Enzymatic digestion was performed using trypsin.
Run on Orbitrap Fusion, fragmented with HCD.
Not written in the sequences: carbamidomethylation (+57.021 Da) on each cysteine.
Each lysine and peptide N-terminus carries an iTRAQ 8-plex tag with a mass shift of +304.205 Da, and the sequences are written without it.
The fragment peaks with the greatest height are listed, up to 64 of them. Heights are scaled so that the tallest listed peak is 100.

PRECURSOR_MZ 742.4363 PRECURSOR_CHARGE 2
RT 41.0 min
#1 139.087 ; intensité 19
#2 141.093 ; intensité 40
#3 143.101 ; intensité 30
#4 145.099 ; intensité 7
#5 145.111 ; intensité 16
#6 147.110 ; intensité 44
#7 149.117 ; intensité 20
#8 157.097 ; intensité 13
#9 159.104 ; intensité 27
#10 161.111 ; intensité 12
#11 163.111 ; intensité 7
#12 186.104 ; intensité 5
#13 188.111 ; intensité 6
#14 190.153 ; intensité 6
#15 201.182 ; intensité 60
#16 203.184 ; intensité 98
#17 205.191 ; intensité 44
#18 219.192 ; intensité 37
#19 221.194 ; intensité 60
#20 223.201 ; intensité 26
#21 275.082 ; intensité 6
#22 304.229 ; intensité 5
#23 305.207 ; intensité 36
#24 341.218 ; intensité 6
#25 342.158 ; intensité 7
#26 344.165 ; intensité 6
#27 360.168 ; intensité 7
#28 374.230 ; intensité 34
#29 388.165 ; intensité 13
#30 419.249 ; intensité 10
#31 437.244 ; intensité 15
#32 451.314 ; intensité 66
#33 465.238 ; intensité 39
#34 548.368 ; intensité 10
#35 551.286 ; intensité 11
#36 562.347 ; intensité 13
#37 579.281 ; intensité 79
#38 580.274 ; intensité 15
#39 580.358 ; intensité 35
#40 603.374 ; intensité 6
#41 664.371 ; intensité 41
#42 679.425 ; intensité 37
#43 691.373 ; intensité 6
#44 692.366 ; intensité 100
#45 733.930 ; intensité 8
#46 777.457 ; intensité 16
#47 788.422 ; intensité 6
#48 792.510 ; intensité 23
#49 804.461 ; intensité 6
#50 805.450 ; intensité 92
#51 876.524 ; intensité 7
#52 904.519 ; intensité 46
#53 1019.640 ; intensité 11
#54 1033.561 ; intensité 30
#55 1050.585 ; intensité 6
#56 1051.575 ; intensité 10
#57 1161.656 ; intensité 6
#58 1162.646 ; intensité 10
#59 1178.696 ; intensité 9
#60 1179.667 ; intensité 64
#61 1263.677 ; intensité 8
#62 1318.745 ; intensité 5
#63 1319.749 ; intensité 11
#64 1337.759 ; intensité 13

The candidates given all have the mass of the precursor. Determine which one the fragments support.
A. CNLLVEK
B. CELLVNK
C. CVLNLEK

A fits best. Matched ions (b and y): 11 for A, 4 for B and 6 for C.

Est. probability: 98%
Peaks accounted for: 692.366 (b3) | 805.450 (b4) | 579.281 (b2) | 451.314 (y1) | 904.519 (b5) | 664.371 (a3) | 465.238 (b1) | 679.425 (y3) | 580.358 (y2) | 1033.561 (b6) | 792.510 (y4) | 777.457 (a4) | 437.244 (a1) | 562.347 (y2-H2O) | 551.286 (a2) | 1019.640 (y6) | 733.930 (p-NH3^2) | 876.524 (a5) | 341.218 (internal NLL) | 788.422 (b4-NH3)